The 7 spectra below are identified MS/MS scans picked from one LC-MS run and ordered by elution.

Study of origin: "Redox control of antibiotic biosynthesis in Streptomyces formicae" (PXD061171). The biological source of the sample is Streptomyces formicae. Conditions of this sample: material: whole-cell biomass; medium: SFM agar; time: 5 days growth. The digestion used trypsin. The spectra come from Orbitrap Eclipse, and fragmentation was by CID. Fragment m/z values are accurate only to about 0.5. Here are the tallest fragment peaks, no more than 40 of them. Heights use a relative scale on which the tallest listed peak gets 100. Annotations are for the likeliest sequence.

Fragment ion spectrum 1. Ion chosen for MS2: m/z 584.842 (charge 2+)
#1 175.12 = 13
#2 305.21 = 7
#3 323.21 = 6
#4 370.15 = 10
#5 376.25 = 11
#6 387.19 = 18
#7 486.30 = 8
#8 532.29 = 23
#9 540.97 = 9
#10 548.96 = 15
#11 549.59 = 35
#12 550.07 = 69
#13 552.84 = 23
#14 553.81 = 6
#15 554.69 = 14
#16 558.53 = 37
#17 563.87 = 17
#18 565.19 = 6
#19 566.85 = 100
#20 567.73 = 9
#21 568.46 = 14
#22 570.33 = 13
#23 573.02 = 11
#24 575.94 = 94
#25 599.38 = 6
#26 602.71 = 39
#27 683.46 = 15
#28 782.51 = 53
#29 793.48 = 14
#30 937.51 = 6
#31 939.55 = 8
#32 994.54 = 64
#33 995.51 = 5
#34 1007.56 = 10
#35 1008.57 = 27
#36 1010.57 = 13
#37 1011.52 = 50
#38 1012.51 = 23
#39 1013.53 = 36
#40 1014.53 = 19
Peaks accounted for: {"y1": 175.12, "y3": 387.19, "y4": 486.30, "y5": 599.38, "y7": 793.48, "b1": 376.25, "b3": 570.33, "b4": 683.46, "b5": 782.51, "b7": 994.54, "y3-17": 370.15, "precursor-18^2": 575.94, "b7 iso1": 995.51}
Candidates, best first:
1. [+304.2071]-AGHIVPDR | firm, 98%
Molecular formula: C45[13C]7H86N14[15N]2O14; Theoretical neutral mass: 1167.6685 Da; Matched intensity: 34%; Cleavages seen: 5 of 7; Precursor neutral mass: 1167.669 Da

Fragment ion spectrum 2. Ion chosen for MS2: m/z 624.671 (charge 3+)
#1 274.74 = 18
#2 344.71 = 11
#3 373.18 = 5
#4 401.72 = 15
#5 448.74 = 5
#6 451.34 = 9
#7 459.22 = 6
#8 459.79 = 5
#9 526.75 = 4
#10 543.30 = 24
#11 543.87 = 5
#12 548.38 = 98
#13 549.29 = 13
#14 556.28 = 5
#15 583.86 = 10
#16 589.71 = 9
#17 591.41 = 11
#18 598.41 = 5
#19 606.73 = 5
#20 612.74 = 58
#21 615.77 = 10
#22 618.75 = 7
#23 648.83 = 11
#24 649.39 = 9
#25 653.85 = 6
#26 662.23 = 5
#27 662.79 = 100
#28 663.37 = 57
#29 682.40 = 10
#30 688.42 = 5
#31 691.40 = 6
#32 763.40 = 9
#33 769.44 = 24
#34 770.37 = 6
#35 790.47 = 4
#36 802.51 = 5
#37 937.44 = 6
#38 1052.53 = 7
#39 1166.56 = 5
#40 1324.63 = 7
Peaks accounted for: {"y1": 451.34, "y2": 548.38, "y2^2": 274.74, "y3": 649.39, "y5": 763.40, "b3": 682.40, "b4": 769.44, "b6": 937.44, "b7": 1052.53, "b7^2": 526.75, "b9": 1166.56, "b9^2": 583.86, "b10^2": 612.74, "b11": 1324.63, "b11^2": 662.79, "y4-18": 688.42, "y6-18": 802.51, "y6-18^2": 401.72, "y7-18^2": 459.22, "y9-18^2": 543.30, "b11-18^2": 653.85, "precursor-18^3": 618.75, "y2 iso1": 549.29, "b4 iso1": 770.37}
Candidates, best first:
1. [+304.2071]-YDVSPADGGGTPK[+304.2071] | firm, 99%
Molecular formula: C70[13C]14H132N16[15N]4O27; Theoretical neutral mass: 1870.9922 Da; Matched intensity: 74%; Cleavages seen: 9 of 12; Precursor neutral mass: 1870.991 Da

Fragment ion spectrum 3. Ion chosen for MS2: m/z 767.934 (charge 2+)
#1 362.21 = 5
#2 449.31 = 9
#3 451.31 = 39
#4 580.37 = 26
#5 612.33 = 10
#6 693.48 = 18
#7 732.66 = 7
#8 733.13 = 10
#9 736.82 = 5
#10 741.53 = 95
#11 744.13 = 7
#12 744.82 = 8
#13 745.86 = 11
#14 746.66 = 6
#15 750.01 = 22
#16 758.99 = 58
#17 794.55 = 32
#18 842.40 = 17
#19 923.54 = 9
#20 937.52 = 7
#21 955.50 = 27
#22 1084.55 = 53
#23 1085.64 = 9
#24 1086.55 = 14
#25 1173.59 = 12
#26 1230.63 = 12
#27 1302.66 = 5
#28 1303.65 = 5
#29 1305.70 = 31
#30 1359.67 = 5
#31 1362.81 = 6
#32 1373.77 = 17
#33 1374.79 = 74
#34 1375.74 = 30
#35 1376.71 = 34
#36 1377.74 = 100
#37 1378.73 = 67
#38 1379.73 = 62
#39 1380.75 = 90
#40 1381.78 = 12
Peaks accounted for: {"y1": 451.31, "y2": 580.37, "y3": 693.48, "y4": 794.55, "y5": 923.54, "y6": 1086.55, "y7": 1173.59, "b1": 362.21, "b2": 449.31, "b3": 612.33, "b4": 741.53, "b5": 842.40, "b6": 955.50, "b7": 1084.55, "b6-18": 937.52, "precursor-18^2": 758.99, "b7 iso1": 1085.64}
Candidates, best first:
1. [+304.2071]-GSYETLEK[+304.2071] | firm, 99%
Molecular formula: C56[13C]14H113N11[15N]4O22; Theoretical neutral mass: 1533.8536 Da; Matched intensity: 41%; Cleavages seen: 7 of 7; Precursor neutral mass: 1533.853 Da

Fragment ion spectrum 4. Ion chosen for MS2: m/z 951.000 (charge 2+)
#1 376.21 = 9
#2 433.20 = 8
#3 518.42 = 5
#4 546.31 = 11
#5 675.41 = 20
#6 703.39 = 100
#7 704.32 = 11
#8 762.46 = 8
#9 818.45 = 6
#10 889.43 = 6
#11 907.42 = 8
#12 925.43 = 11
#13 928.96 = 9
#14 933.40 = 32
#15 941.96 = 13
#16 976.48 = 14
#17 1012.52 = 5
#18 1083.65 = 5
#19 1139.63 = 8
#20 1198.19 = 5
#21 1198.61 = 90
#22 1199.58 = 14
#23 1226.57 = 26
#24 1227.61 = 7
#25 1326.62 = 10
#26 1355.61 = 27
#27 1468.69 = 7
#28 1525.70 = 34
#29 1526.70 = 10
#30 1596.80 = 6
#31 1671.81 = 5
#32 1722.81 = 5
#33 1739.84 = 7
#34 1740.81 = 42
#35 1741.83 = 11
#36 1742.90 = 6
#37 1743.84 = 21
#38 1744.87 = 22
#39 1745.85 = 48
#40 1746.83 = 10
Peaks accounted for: {"y7": 703.39, "y8": 818.45, "y9": 889.43, "y10": 976.48, "y11": 1139.63, "y12": 1226.57, "y13": 1355.61, "y14": 1468.69, "y15": 1525.70, "b1": 376.21, "b2": 433.20, "b3": 546.31, "b4": 675.41, "b5": 762.46, "b6": 925.43, "b7": 1012.52, "b8": 1083.65, "b9": 1198.61, "b11": 1326.62, "b6-18": 907.42, "a3": 518.42, "precursor-18^2": 941.96, "y7 iso1": 704.32, "b9 iso1": 1199.58}
Candidates, best first:
1. [+304.2071]-AGIESYSADGASLTVR | firm, 99%
Molecular formula: C75[13C]7H134N20[15N]2O29; Theoretical neutral mass: 1899.9863 Da; Matched intensity: 65%; Cleavages seen: 10 of 15; Precursor neutral mass: 1899.985 Da

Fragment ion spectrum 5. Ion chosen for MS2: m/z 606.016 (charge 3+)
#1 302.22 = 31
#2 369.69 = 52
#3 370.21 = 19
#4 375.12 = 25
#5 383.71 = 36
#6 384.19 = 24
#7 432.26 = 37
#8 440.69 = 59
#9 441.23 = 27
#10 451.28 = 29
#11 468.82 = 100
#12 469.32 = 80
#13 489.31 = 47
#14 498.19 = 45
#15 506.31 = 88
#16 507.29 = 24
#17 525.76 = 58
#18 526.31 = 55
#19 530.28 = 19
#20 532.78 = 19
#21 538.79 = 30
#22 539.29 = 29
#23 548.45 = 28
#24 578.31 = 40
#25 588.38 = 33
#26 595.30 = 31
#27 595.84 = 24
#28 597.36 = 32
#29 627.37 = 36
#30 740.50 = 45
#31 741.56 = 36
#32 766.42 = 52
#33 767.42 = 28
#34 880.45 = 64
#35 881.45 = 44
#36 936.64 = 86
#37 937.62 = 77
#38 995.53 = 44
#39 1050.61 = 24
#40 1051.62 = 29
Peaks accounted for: {"y5": 627.37, "y6": 740.50, "y8": 936.64, "y8^2": 468.82, "y9": 1050.61, "y9^2": 525.76, "b2": 506.31, "b4": 766.42, "b5": 880.45, "b6^2": 489.31, "b7^2": 538.79, "b8^2": 595.30, "y3-17 or b4^2": 384.19, "b7-18^2 or b7-17^2": 530.28, "b2 iso1": 507.29, "b4 iso1": 767.42, "b5 iso1": 881.45}
Candidates, best first:
1. [+304.2071]-SNPYNPVLEPLLR | firm, 99%
Molecular formula: C77[13C]7H135N19[15N]2O23; Theoretical neutral mass: 1815.0215 Da; Matched intensity: 48%; Cleavages seen: 6 of 12; Precursor neutral mass: 1815.026 Da

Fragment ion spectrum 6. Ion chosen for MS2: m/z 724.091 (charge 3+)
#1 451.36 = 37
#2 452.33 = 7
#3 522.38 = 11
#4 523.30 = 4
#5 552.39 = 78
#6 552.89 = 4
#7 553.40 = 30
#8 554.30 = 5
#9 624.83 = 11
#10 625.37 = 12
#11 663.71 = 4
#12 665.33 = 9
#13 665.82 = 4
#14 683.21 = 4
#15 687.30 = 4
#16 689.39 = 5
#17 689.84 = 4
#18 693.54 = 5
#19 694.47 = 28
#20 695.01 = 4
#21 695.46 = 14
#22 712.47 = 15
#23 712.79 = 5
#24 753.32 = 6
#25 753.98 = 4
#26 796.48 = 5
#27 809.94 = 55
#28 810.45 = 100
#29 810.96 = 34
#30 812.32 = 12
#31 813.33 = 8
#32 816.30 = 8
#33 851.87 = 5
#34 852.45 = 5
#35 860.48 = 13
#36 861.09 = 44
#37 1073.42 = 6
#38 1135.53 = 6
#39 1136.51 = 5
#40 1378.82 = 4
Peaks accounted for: {"y1": 451.36, "y2": 552.39, "y3": 665.33, "b3": 694.47, "b7": 1135.53, "b8^2": 624.83, "b9^2": 689.39, "b11^2": 810.45, "b12^2": 860.48, "y1 iso1": 452.33, "b7 iso1": 1136.51}
Candidates, best first:
1. [+304.2071]-LYIPTDQLEQITK[+304.2071] | good, 90%
Molecular formula: C87[13C]14H166N18[15N]4O29; Theoretical neutral mass: 2169.2542 Da; Matched intensity: 48%; Cleavages seen: 7 of 12; Precursor neutral mass: 2169.251 Da

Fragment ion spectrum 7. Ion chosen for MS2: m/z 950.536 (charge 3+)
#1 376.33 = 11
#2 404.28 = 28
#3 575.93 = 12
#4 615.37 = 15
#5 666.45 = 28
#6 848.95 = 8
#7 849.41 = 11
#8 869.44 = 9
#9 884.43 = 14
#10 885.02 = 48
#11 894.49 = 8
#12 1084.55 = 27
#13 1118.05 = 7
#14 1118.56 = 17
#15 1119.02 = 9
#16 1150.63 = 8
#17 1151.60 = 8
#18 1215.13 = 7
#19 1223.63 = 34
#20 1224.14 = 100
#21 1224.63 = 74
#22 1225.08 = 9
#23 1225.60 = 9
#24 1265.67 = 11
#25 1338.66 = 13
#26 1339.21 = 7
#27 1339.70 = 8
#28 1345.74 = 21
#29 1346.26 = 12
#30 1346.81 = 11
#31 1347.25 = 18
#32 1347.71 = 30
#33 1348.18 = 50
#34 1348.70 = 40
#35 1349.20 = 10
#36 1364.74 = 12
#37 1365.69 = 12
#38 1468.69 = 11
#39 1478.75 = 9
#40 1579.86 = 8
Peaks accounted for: {"y7": 1150.63, "y7^2": 575.93, "y8": 1265.67, "y9": 1364.74, "y17^2": 1118.56, "y19^2": 1223.63, "b1": 404.28, "b3": 615.37, "b17^2": 1224.63, "b19^2": 1338.66, "y9-17": 1347.71, "b7-17": 1084.55, "a1": 376.33, "y9 iso1": 1365.69}
Candidates, best first:
1. [+304.2071]-VPNPLEFGITIVDEEGK[+304.2071]VER | good, 90%
Molecular formula: C116[13C]14H211N27[15N]4O39; Theoretical neutral mass: 2848.5832 Da; Matched intensity: 39%; Cleavages seen: 7 of 19; Precursor neutral mass: 2848.586 Da